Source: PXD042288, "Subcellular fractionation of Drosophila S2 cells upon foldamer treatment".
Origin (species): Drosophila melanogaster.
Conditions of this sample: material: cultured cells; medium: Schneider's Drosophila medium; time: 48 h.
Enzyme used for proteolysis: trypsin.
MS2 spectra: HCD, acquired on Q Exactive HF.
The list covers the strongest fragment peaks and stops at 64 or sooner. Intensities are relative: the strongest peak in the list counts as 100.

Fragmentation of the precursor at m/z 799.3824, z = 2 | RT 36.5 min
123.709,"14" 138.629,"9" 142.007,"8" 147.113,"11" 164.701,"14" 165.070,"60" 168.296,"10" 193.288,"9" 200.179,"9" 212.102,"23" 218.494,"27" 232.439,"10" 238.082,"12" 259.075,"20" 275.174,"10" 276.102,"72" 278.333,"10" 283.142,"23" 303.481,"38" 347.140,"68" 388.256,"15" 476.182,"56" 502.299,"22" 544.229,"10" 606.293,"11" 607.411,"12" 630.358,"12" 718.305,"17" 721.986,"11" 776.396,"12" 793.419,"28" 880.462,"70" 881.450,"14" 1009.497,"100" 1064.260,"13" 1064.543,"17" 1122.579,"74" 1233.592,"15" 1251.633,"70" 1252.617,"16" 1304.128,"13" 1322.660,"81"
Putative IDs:
#1 M[+15.9949]QAEIESYQNLQK, 99%
Modified residues: oxidation on M1
Intensity explained: 69%
Bonds covered: 11 of 12
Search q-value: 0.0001
Species: Drosophila melanogaster
Measured neutral mass: 1596.750 Da
Stretches of unproven order: M1-Q2
Labelled peaks:
147.113,y1
212.102,b2-CH4SO
259.075,b2-NH3
275.174,y2
276.102,b2
283.142,b3-CH4SO
347.140,b3
388.256,y3
476.182,b4
502.299,y4
630.358,y5
718.305,b6
776.396,y6-NH3
793.419,y6
880.462,y7
1009.497,y8
1122.579,y9
1251.633,y10
1322.660,y11